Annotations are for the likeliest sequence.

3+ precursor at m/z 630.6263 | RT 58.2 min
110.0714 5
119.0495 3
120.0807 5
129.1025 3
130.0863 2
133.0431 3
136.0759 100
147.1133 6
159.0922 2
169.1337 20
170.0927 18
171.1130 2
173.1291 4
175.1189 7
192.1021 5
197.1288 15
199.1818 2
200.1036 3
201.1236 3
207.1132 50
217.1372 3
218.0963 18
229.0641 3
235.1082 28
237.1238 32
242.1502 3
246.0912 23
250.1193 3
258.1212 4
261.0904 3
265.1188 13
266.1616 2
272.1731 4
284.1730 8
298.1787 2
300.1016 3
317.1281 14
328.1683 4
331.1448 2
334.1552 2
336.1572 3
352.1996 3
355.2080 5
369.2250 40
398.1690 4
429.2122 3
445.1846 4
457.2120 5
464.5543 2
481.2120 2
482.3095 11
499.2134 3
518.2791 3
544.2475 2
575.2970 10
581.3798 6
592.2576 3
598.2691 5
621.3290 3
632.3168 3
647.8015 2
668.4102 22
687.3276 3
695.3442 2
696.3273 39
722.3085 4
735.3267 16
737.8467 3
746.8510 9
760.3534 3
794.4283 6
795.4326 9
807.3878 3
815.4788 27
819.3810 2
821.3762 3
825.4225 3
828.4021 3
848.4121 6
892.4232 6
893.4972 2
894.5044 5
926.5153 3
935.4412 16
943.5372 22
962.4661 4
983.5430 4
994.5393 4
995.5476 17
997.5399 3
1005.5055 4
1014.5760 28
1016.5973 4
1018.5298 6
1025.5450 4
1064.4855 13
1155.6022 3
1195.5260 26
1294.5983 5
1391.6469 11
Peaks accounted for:
| m/z | ion |
|---|---|
| 147.1133 | y1 |
| 284.1730 | y2 |
| 355.2080 | y3 |
| 518.2791 | y4 |
| 575.2970 | y5 |
| 735.3267 | y6 |
| 848.4121 | y7 |
| 935.4412 | y8 |
| 1064.4855 | y9 |
| 1195.5260 | y10 |
| 598.2691 | y10(2+) |
| 1294.5983 | y11 |
| 647.8015 | y11(2+) |
| 1391.6469 | y12 |
| 696.3273 | y12(2+) |
| 746.8510 | y13(2+) |
| 235.1082 | b2 |
| 398.1690 | b3 |
| 499.2134 | b4 |
| 695.3442 | b6 |
| 129.1025 | y1-H2O |
| 130.0863 | y1-NH3 |
| 266.1616 | y2-H2O |
| 687.3276 | y12-H2O(2+) |
| 737.8467 | y13-H2O(2+) |
| 819.3810 | y14-H2O(2+) |
| 481.2120 | b4-H2O |
| 207.1132 | a2 |
| 169.1337 | int. PV-CO |
| 173.1291 | int. SL-CO |
| 197.1288 | int. PV |
| 201.1236 | int. SL |
| 237.1238 | int. YT-CO |
| 261.0904 | int. ME |
| 265.1188 | int. YT |
| 298.1787 | int. TPV |
| 328.1683 | int. PVM |
| 331.1448 | int. LC[Carbamidomethyl]G |
| 336.1572 | int. AYT |
| 457.2120 | int. PVME |
| 544.2475 | int. PVMES |
| 110.0714 | Imm-H |
| 133.0431 | Imm-C(cam) |
| 136.0759 | Imm-Y |
Peptide: YAYTPVMESLC[Carbamidomethyl]GYAHK
Confidence: 99%
PTMs: carbamidomethylation on C11
Calculated monoisotopic mass: 1888.8488 Da
Mass error: +4.4 ppm
Share of listed intensity explained: 55%
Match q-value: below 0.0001
Protein match: Metalloproteinase inhibitor 1 (Timp1, P12032)
Protein's organism: Mus musculus
Precursor neutral mass: 1888.857 Da

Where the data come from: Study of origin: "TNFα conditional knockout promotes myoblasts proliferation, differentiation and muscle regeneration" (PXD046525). Organism of origin: Mus musculus. Digestion enzyme: trypsin. Instrument = Orbitrap Exploris 480; fragmentation = HCD.